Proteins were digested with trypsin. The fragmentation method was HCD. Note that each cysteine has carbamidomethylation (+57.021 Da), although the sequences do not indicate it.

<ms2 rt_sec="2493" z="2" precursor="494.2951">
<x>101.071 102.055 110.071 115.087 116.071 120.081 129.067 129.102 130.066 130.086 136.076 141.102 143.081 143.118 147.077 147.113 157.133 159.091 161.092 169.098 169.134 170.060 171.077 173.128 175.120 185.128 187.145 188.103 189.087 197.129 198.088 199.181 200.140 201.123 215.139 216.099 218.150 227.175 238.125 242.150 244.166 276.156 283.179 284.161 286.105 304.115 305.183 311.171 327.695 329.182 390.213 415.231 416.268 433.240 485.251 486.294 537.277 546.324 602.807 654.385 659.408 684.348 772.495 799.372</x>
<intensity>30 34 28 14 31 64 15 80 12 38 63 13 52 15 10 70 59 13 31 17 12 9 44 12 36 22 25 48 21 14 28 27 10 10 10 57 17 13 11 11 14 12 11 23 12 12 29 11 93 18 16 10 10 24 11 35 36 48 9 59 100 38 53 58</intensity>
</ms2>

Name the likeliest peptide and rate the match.
NTILLQSAK - firm, 99%

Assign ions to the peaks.
immonium Q: 101.071
y(1)-H2O: 129.102
y(1)-NH3: 130.086
y(1): 147.113
a(2): 188.103
b(2)-H2O: 198.088
y(2)-H2O: 200.140
y(2)-NH3: 201.123
b(2): 216.099
y(2): 218.150
y(3): 305.183
b(3)-H2O: 311.171
b(3): 329.182
y(4)-H2O: 415.231
y(4): 433.240
y(5): 546.324
y(6): 659.408
y(7): 772.495

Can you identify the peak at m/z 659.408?
The ion observed at m/z 659.408 is y(6). It represents the last 6 residues (LLQSAK), charge 1+.